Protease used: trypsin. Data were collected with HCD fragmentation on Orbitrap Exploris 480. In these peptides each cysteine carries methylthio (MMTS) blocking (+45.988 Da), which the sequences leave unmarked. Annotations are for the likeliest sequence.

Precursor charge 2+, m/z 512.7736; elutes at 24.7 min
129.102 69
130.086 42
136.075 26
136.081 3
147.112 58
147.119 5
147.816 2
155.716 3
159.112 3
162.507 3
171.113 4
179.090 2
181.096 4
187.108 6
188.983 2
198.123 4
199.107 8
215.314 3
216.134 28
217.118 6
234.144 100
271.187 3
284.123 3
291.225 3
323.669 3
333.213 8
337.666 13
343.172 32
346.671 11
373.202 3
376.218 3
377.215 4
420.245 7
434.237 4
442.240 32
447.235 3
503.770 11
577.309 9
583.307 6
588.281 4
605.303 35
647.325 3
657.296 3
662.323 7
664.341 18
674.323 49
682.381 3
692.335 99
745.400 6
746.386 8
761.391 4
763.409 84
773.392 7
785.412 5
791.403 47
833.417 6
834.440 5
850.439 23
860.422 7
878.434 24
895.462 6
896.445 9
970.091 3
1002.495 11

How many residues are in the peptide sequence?
Peptide length = 9 residues.

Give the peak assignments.
m/z 129.10: y1-H2O
m/z 130.09: y1-NH3
m/z 136.08: immonium Y
m/z 147.11: y1
m/z 159.11: internal SV-CO
m/z 187.11: internal SV
m/z 216.13: y2-H2O
m/z 217.12: y2-NH3
m/z 234.14: y2
m/z 333.21: y3
m/z 337.67: b6-H2O++
m/z 343.17: b3
m/z 346.67: b6++
m/z 420.25: y4
m/z 442.24: b4
m/z 503.77: precursor-H2O++
m/z 577.31: a5
m/z 583.31: y5
m/z 588.28: b5-NH3
m/z 605.30: b5
m/z 664.34: a6
m/z 674.32: b6-H2O
m/z 682.38: y6
m/z 692.34: b6
m/z 763.41: a7
m/z 773.39: b7-H2O
m/z 791.40: b7
m/z 850.44: a8
m/z 860.42: b8-H2O
m/z 878.43: b8

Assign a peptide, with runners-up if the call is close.
RADVYSVSK (prob. 0.99)

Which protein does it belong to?
Phospholipid/glycerol acyltransferase domain-containing protein (AXG93_891s1060, A0A176VK66), residues 131 to 139 (not unique: other genes encoding it, 1).

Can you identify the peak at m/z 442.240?
m/z 442.240: b4, the first 4 residues (RADV), charge 1+.

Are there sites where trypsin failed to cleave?
Uncut after R1; total 1.